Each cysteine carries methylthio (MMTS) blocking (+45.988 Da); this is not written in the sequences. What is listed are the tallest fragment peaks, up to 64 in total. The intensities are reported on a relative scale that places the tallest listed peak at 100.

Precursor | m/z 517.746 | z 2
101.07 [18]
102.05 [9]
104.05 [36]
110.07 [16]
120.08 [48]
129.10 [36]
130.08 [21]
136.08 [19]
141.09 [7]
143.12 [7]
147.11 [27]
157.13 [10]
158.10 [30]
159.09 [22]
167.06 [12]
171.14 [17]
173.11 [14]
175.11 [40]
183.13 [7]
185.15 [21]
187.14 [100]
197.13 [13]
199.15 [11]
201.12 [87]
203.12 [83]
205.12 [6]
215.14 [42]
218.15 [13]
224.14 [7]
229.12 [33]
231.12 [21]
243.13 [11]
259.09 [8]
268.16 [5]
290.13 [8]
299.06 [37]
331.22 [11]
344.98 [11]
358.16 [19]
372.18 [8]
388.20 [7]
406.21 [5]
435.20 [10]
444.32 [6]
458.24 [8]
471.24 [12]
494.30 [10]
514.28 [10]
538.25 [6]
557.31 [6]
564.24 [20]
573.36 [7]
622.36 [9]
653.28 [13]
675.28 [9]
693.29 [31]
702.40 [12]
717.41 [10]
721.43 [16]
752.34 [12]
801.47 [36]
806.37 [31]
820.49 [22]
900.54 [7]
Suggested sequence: DLLEEMER - firm
Molecular formula: C42H71N11O17S | Calculated mass: 1033.4750 Da | Bond coverage: 4 of 7 | Organism: Gallus gallus | Residues the ladder does not order: D1-L2, M6-R8
Peaks accounted for:
102.05: imm. E
104.05: imm. M
201.12: a2
229.12: b2
372.18: int. LEE
435.20: y3
471.24: b4
564.24: y4
675.28: y5-H2O
693.29: y5
806.37: y6
Another precursor seems to contribute: MVVEELLAK (2+, m/z 516.29): y1 147.11, y2 218.15, b2 231.12, y4 444.32, y5 573.36, y6 702.40, y7 801.47, y8 900.54

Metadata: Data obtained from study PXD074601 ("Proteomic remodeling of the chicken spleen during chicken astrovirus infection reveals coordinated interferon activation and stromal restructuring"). The biological material was derived from Gallus gallus. Sample conditions: strain: specific-pathogen-free White Leghorn; material: spleen; time: 4 days post-infection. The enzyme used for digestion was trypsin. Instrument = Q Exactive.